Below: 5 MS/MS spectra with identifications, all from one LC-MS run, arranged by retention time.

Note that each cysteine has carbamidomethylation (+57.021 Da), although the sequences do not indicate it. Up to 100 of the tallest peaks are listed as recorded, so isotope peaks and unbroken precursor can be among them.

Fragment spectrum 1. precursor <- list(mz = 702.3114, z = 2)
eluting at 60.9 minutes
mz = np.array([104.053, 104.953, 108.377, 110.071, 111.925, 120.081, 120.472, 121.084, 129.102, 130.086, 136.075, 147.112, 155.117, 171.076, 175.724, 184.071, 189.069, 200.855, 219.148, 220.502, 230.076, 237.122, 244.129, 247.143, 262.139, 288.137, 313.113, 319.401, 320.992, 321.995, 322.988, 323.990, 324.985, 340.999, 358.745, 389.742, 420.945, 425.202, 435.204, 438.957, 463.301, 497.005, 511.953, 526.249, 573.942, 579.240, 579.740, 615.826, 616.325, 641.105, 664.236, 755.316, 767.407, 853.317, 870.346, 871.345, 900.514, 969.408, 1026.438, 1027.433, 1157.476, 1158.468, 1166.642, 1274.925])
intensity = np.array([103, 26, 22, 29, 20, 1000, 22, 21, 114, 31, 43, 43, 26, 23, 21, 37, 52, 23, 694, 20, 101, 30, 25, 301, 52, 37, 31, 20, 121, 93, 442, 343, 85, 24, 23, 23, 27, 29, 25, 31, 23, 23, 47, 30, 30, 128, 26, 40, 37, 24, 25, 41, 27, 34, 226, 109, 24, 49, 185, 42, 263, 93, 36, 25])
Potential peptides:
1. FVMGVN[+0.9840]NDTYDK (prob. 95%)
Mods: deamidation on N6
Calculated monoisotopic mass: 1402.6075 Da
Labelled peaks:
104.05,imm. M
120.08,imm. F
121.08,imm. F iso1
129.10,y1-H2O
130.09,y1-NH3
136.08,imm. Y
147.11,y1
189.07,internal MG
219.15,a2
230.08,internal N[+0.9840]N
244.13,y2-H2O
247.14,b2
262.14,y2
288.14,internal VMG
425.20,y3
435.20,b4
526.25,y4
579.24,y10²⁺
579.74,y10²⁺ iso1
755.32,y6
853.32,y7-NH3
870.35,y7
871.35,y7 iso1
969.41,y8
1026.44,y9
1027.43,y9 iso1
1157.48,y10

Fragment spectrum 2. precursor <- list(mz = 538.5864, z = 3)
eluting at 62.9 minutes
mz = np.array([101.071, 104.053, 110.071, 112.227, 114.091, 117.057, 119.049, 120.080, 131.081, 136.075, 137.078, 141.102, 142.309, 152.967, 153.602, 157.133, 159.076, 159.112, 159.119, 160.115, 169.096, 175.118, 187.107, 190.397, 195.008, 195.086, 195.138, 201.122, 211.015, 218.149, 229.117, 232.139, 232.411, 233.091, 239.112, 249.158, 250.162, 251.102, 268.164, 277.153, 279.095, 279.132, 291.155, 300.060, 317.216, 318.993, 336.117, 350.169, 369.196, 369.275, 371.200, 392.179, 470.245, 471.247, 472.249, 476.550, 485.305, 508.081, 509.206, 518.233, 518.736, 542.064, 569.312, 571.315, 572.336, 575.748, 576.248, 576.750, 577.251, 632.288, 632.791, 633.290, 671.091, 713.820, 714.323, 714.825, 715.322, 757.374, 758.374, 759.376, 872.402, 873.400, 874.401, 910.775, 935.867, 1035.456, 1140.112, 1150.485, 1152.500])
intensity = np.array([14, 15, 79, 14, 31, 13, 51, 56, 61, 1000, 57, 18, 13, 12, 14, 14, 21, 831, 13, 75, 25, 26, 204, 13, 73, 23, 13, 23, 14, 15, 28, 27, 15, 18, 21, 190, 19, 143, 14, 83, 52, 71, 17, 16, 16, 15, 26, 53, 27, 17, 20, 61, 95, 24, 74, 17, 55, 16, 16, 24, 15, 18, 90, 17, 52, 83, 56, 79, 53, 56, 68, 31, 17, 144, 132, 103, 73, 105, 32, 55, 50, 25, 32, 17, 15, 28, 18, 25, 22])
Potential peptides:
1. SVYLDYDGMVTHGR selected as M+1 (prob. 99%)
Mods: none
Calculated monoisotopic mass: 1611.7351 Da
Labelled peaks:
104.05,imm. M
110.07,imm. H
136.08,imm. Y
137.08,imm. Y iso1
159.11,a2
160.12,a2 iso1
169.10,b2-H2O
175.12,y1
187.11,b2
195.09,internal HG
201.12,internal VT
229.12,internal LD
232.14,y2
239.11,internal TH
249.16,internal YL-CO
250.16,internal YL-CO iso1
251.10,internal DY-CO
277.15,internal YL
279.10,internal DY
336.12,internal YDG
350.17,b3
369.20,y3
392.18,internal YLD
470.25,y4
471.25,y4 iso1
518.23,y9²⁺
518.74,y9²⁺ iso1
569.31,y5
575.75,y10²⁺
576.25,y10²⁺ iso1
576.75,y10²⁺ iso2
577.25,y10²⁺ iso3
632.29,y11²⁺
632.79,y11²⁺ iso1
633.29,y11²⁺ iso2
713.82,y12²⁺
714.32,y12²⁺ iso1
714.83,y12²⁺ iso2
715.32,y12²⁺ iso3
757.37,y7
758.37,y7 iso1
872.40,y8
873.40,y8 iso1
1035.46,y9
1150.49,y10

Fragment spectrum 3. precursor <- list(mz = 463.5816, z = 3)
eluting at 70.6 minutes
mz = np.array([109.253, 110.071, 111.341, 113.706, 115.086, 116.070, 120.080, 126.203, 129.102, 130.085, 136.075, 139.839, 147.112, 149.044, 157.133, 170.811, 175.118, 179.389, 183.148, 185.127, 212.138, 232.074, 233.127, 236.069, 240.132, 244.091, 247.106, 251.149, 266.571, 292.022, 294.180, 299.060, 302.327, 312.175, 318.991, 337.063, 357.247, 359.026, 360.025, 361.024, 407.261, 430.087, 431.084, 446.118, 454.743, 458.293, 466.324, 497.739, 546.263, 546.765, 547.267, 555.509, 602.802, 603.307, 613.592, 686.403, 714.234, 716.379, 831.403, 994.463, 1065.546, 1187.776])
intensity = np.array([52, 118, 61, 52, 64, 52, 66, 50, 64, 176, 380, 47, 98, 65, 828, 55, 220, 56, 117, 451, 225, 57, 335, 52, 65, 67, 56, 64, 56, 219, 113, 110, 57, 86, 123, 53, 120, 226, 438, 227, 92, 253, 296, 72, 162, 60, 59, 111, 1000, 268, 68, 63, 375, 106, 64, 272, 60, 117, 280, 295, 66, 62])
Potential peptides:
1. ALLPYDQYLHR (prob. 99%)
Mods: none
Calculated monoisotopic mass: 1387.7248 Da
Labelled peaks:
110.07,imm. H
136.08,imm. Y
157.13,a2
175.12,y1
185.13,b2
244.09,internal DQ
251.15,internal LH
312.18,y2
497.74,y7²⁺
546.26,y8²⁺
546.77,y8²⁺ iso1
547.27,y8²⁺ iso2
602.80,y9²⁺
603.31,y9²⁺ iso1
716.38,y5
831.40,y6
994.46,y7

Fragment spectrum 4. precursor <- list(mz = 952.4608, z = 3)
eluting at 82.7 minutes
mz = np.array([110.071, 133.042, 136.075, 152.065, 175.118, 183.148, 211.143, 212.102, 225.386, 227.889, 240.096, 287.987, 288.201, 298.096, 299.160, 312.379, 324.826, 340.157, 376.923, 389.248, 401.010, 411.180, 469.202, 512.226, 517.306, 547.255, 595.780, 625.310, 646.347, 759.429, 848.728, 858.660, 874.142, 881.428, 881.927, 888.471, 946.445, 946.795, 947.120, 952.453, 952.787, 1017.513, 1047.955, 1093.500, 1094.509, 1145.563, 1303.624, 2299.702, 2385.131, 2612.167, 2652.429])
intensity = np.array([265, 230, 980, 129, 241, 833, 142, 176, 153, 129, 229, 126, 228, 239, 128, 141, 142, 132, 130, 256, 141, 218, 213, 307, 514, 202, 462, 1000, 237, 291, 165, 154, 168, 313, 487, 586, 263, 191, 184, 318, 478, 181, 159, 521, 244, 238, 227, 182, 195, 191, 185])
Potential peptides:
1. LTCHLPNQEPIYNEQEELEQTLR selected as M+1 (prob. 98%)
Mods: only the fixed ones
Calculated monoisotopic mass: 2853.3603 Da
Labelled peaks:
110.07,imm. H
133.04,imm. C(cam)
136.08,imm. Y
175.12,y1
183.15,internal LP-CO
211.14,internal LP
212.10,internal PN
288.20,y2
298.10,internal CH
340.16,internal PNQ
389.25,y3
411.18,internal CHL
469.20,internal PNQE
512.23,b4
517.31,y4
547.26,b9²⁺
595.78,b10²⁺
625.31,b5
646.35,y5
759.43,y6
881.43,y14²⁺
881.93,y14²⁺ iso1
888.47,y7
946.45,precursor-NH3³⁺
1017.51,y8
1093.50,b9
1094.51,b9 iso1
1145.56,y9
1303.62,b11

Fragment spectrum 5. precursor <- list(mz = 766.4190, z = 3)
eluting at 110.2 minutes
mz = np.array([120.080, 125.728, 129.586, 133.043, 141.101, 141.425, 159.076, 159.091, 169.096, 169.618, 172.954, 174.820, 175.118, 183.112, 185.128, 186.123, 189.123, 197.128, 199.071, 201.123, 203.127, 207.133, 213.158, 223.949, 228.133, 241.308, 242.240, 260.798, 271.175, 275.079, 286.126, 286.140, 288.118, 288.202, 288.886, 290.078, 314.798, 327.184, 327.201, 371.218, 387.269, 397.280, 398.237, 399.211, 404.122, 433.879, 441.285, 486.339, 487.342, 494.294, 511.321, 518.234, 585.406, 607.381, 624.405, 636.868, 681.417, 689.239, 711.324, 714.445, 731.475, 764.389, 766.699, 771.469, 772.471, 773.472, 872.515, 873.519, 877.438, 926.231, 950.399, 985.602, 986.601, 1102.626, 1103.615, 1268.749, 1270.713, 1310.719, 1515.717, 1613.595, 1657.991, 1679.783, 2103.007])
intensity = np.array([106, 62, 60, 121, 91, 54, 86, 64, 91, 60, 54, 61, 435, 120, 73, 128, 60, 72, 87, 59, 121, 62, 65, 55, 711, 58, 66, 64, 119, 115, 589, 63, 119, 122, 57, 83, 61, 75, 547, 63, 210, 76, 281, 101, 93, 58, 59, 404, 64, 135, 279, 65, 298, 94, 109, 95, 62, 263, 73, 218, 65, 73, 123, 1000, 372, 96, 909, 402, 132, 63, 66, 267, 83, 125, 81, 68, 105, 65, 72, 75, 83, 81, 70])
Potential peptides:
1. LNVLALGGCEPAN[+0.9840]ITGEVVVIR selected as M+2 (prob. 90%)
Mods: deamidation on N13
Calculated monoisotopic mass: 2294.2304 Da
Labelled peaks:
133.04,imm. C(cam)
141.10,internal PA-CO
159.08,internal TG
169.10,internal PA
175.12,y1
185.13,internal LA
213.16,internal VL
228.13,b2
271.18,y2-NH3
275.08,internal GGC
286.14,internal GEV
288.12,internal TGE
288.20,y2
290.08,internal CE
327.20,b3
387.27,y3
397.28,internal VLAL
398.24,internal NVLA
404.12,internal GGCE
486.34,y4
487.34,y4 iso1
494.29,b5-NH3
511.32,b5
585.41,y5
607.38,b6-NH3
624.41,b6
714.45,y6
771.47,y7
772.47,y7 iso1
773.47,y7 iso2
872.52,y8
873.52,y8 iso1
985.60,y9
986.60,y9 iso1

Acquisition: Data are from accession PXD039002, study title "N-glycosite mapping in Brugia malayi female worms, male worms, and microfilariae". The specimen is from Brugia malayi. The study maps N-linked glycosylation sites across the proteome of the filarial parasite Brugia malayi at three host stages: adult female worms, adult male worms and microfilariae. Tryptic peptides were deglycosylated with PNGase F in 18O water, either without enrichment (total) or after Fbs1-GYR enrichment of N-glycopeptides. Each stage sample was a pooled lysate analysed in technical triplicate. Enzymatic digestion was performed using trypsin. The peptide ions were fragmented by HCD; the mass spectrometer was Q Exactive.